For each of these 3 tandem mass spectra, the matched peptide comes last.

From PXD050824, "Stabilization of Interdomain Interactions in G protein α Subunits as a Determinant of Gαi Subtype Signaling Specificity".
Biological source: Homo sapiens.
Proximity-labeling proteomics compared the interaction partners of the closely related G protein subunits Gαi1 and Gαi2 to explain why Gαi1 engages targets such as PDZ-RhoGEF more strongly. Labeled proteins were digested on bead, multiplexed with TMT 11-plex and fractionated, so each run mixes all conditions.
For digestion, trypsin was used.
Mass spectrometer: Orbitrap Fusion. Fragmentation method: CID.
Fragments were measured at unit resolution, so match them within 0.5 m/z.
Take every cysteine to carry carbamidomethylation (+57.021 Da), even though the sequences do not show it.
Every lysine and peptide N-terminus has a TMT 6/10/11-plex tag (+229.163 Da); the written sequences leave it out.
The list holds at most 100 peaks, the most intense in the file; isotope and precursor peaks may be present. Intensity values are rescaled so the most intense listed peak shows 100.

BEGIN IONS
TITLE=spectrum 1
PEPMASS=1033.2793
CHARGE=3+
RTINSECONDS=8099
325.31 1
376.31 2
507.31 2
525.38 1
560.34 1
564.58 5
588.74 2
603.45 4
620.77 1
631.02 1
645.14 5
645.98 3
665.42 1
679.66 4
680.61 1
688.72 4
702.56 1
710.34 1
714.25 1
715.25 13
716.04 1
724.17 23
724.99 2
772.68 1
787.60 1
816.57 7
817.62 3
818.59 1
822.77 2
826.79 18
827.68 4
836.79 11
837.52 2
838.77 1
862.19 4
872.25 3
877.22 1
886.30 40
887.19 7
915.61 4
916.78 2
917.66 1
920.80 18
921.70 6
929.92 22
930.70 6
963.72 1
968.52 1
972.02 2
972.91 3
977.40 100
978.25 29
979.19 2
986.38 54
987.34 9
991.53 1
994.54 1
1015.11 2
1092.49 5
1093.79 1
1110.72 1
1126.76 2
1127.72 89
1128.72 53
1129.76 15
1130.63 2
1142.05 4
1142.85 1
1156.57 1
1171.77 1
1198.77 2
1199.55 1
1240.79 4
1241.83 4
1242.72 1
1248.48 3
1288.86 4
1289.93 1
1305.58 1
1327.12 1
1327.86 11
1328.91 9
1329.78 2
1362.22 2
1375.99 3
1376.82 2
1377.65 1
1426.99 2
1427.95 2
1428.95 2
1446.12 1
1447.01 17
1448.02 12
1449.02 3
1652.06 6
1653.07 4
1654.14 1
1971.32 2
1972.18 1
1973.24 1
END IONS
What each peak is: y3 +NLK (603.45); y5 +NV (816.57); y6 +V (915.61); y8 +PD (1127.72); y8(2+) (564.58); y9 +I (1240.79); y10 +S (1327.86); y13 +PQV (1652.06); y13(2+) (826.79); y14(2+) +A (862.19); b8 (1288.86); b8(2+) (645.14); b9 +S (1375.99); b9(2+) (688.72); b10 +A (1447.01); b10(2+) (724.17); b12(2+) +PQ (836.79); b13(2+) +V (886.30); b14(2+) +S (929.92); b15(2+) +I (986.38); b17(2+) +PD (1092.49); b19(2+) +VN (1198.77); b20(2+) +V (1248.48); b10-H2O(2+) (715.25); b14-H2O(2+) (920.80); b15-H2O(2+) (977.40); y6 13C (916.78); y8 13C (1128.72); y9 13C (1241.83); b8 13C (1289.93); y10 13C (1328.91); b9 13C (1376.82); b10 13C (1448.02); y13 13C (1653.07)
Possible peptides:
- VKTPSFGISAPQVSIPDVNVNLK (prob. 99%)
Molecular formula: C133[13C]12H240N31[15N]3O39
Calculated mass: 3096.8156 Da
Mass error: +0.2 ppm
Backbone bonds with an ion: 11 of 22
Measured neutral mass: 3096.816 Da

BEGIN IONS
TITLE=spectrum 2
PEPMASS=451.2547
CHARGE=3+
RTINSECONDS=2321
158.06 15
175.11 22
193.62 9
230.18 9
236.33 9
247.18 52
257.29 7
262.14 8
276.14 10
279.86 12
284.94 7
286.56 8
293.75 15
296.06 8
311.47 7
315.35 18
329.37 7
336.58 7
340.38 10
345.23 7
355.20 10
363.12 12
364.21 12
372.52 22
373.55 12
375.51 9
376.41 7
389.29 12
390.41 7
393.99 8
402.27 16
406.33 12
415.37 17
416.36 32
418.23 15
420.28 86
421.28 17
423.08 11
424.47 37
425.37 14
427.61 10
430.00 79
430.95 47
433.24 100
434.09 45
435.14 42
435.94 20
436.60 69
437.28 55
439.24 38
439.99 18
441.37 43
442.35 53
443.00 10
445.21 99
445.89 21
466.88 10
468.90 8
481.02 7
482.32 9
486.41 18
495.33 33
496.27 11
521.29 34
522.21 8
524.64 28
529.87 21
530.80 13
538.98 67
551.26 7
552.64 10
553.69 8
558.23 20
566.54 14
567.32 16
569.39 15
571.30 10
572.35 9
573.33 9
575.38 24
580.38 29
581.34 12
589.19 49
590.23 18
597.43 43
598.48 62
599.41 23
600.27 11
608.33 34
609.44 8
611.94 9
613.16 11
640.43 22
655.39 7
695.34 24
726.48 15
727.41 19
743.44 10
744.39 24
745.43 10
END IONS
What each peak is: y1 +R (175.11); y2 +T (276.14); y3 +S (363.12); y4 +G (420.28); y5 +T (521.29); y6 +S (608.33); y7 +S (695.34); b4(2+) (329.37); b5 +S (744.39); b6(2+) +S (416.36); b7(2+) +T (466.88); b8(2+) +G (495.33); b9(2+) +S (538.98); b10(2+) +T (589.19); y3-H2O (345.23); y4 13C (421.28); y5 13C (522.21); y6 13C (609.44); b5 13C (745.43)
Possible peptides:
- RLSASSTGSTR (prob. 99%)
Molecular formula: C51[13C]4H99N18[15N]O20
Calculated mass: 1350.7418 Da
Mass error: +0.3 ppm
Backbone bonds with an ion: 7 of 10
Measured neutral mass: 1350.742 Da

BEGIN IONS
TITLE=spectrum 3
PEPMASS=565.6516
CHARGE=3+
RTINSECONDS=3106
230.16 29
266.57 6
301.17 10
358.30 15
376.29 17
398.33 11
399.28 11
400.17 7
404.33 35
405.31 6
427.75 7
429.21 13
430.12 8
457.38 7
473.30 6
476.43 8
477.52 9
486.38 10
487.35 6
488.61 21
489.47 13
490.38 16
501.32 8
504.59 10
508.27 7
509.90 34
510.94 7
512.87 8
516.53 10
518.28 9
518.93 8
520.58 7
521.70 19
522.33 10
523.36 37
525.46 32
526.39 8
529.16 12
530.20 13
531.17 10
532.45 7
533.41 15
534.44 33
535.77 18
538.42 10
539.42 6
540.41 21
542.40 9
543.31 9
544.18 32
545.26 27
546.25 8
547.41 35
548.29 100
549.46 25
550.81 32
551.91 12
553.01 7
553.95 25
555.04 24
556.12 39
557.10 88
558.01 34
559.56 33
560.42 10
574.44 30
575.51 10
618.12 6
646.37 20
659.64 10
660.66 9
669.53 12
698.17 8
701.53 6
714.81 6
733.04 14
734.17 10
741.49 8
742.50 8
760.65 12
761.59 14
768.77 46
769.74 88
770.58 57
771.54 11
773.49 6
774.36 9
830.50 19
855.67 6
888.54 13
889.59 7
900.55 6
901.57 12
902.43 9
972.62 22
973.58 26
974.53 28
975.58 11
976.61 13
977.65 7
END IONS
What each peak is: y1 +K (376.29); y2 +R (532.45); y5 +PPE (855.67); y7(2+) +PP (525.46); y8(3+) +C (404.33); y9(2+) +Q (669.53); y10(2+) +G (698.17); b1 +A (301.17); b3 +GQ (486.38); b4 +C (646.37); y4-NH3 (741.49); b2 or y1-H2O (358.30); prec-H2O(3+) (559.56)
Possible peptides:
- AGQCPPPPERK (prob. 90%)
Molecular formula: C68[13C]8H125N19[15N]2O20S
Calculated mass: 1693.9340 Da
Mass error: -0.6 ppm
Backbone bonds with an ion: 7 of 10
Measured neutral mass: 1693.933 Da